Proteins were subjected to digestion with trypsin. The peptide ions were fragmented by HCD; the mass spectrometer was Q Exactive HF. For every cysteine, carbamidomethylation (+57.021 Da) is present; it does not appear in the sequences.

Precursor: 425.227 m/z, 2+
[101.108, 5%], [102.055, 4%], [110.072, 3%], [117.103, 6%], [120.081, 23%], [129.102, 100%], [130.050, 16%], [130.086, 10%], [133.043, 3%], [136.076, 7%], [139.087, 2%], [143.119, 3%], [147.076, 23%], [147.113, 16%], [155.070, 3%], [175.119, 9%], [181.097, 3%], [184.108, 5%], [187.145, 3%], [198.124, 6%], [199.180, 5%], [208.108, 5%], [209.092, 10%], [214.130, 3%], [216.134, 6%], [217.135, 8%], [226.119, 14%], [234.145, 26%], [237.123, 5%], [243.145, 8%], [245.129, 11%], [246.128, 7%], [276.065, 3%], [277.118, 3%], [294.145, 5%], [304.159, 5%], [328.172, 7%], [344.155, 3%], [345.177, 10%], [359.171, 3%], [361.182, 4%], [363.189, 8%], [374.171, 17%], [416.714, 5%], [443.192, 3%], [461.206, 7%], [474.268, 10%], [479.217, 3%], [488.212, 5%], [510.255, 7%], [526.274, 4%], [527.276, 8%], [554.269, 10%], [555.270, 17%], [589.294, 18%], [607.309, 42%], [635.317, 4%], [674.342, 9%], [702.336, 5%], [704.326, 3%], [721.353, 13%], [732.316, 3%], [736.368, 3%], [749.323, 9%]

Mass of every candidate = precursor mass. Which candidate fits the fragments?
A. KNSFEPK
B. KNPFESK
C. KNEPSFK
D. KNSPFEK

B, peptide KNPFESK.

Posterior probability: 0.99
Peaks accounted for: y1 147.113 | y2 234.145 | y3 363.189 | y4 510.255 | y5 607.309 | y5 2+ 304.159 | y6 721.353 | y6 2+ 361.182 | b2 243.145 | y1-H2O 129.102 | y1-NH3 130.086 | y2-H2O 216.134 | y3-H2O 345.177 | y5-H2O 589.294 | y6-NH3 704.326 | b2-NH3 226.119 | a1 101.108 | prec-NH3 2+ 416.714 | internal-NPF 359.171 | internal-PFE 374.171 | internal-PFES 461.206 | internal-NPFE 488.212 | immonium E 102.055 | immonium F 120.081